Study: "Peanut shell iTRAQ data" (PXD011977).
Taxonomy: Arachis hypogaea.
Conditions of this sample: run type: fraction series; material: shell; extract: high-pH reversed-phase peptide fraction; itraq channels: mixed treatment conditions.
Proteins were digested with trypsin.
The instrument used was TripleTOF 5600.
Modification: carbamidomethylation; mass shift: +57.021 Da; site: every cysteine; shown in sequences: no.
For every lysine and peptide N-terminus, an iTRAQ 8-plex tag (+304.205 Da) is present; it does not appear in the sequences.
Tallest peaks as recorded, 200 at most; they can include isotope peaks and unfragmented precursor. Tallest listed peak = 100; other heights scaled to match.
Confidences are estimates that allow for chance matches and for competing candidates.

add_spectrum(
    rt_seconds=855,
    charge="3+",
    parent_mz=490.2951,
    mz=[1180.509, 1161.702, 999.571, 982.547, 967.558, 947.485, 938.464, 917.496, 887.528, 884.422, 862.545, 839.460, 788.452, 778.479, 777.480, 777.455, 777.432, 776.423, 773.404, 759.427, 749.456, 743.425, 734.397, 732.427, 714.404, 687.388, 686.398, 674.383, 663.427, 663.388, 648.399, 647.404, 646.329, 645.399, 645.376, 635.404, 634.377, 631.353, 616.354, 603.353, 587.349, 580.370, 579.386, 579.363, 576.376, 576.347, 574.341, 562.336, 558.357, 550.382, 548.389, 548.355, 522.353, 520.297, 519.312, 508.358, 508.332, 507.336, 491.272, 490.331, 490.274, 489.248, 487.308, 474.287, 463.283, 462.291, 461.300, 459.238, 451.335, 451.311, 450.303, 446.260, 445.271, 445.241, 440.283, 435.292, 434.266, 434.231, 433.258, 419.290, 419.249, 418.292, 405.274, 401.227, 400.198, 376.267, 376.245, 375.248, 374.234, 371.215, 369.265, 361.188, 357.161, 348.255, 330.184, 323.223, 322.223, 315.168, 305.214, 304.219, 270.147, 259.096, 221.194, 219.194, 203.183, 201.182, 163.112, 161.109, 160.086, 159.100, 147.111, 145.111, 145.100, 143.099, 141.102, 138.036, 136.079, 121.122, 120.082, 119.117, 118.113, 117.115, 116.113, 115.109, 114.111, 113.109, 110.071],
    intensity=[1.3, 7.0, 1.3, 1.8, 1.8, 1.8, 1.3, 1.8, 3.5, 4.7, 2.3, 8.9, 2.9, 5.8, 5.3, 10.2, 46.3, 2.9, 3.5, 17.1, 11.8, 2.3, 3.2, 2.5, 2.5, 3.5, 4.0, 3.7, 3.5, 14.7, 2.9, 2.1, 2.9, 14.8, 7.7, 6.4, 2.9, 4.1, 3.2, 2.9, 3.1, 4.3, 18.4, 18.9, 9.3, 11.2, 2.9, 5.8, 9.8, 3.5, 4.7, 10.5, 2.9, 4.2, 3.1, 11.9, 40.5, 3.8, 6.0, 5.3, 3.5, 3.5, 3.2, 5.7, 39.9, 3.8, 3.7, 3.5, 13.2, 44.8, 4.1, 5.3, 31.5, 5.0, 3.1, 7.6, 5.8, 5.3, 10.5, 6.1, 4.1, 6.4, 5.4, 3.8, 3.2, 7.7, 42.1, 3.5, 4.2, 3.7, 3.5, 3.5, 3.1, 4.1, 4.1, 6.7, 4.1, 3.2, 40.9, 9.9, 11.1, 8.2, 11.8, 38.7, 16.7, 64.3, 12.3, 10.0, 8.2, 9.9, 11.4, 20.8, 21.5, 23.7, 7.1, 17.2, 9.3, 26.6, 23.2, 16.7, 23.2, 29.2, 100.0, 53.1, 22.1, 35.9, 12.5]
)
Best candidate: ASISNLAGK
Reliability: 0.99
Modifications: only the fixed ones | Formula: C50[13C]14H113N17[15N]2O19 | Calculated monoisotopic mass: 1467.8871 Da | Matched intensity: 45%
Peak assignments: 451.311 y1; 508.332 y2; 579.363 y3; 376.245 b1; 463.283 b2; 663.388 b4; 777.432 b5; 562.336 y3-NH3; 445.271 b2-H2O; 558.357 b3-H2O; 645.376 b4-H2O; 759.427 b5-H2O; 348.255 a1; 435.292 a2; 548.355 a3; 113.109 reporter ion; 114.111 reporter ion; 115.109 reporter ion; 116.113 reporter ion; 117.115 reporter ion; 118.113 reporter ion; 119.117 reporter ion; 121.122 reporter ion; 580.370 y3 isotope